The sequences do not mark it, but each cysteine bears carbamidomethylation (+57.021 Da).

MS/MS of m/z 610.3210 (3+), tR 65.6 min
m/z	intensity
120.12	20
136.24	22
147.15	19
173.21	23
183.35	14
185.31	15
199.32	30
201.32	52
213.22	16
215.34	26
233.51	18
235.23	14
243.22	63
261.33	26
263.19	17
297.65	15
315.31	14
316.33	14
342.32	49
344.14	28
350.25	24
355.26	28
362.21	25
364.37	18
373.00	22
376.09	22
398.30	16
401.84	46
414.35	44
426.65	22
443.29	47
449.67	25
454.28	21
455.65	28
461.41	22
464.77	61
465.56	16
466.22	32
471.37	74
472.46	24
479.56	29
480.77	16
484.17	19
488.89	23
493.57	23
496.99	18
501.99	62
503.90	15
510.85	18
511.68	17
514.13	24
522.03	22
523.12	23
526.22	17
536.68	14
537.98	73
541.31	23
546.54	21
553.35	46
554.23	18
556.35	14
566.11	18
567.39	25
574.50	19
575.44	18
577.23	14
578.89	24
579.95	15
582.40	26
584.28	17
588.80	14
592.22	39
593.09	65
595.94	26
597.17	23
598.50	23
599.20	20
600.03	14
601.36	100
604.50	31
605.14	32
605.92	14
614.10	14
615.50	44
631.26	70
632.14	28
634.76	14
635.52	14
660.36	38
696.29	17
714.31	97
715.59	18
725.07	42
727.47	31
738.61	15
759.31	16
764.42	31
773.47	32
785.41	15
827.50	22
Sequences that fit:
* ISGDLEVLAEK[Carbamyl]CPNLK (90%)
Modifications: carbamylation on K11
Precursor mass error: +0.6 ppm
Intensity explained: 23%
Backbone bonds with an ion: 7 of 15
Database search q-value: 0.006
Observed mass: 1827.941 Da
Fragment matches: [(147.15, "y1"), (173.21, "a2"), (201.32, "b2"), (355.26, "b4-H2O"), (414.35, "b8^2"), (471.37, "y4"), (472.46, "y4+i"), (501.99, "y8^2"), (604.50, "parent-H2O^3"), (615.50, "b6"), (631.26, "y5"), (632.14, "y5+i"), (714.31, "b7"), (785.41, "b14^2 or y6-NH3"), (827.50, "b8")]

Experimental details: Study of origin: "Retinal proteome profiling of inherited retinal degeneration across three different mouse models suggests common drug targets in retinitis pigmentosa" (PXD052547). In terms of species, the sample is from Mus musculus. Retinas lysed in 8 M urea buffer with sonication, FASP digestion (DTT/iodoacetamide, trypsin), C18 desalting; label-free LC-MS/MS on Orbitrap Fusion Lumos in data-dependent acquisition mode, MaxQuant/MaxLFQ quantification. Experimental condition: material: retina; genotype: RhoP23H/WT heterozygous; health: retinitis pigmentosa model (autosomal dominant). Proteins were digested with trypsin. The fragmentation method was HCD, and the measurements were made on Orbitrap Fusion Lumos. Fragments were measured at unit resolution, so match them within 0.5 m/z.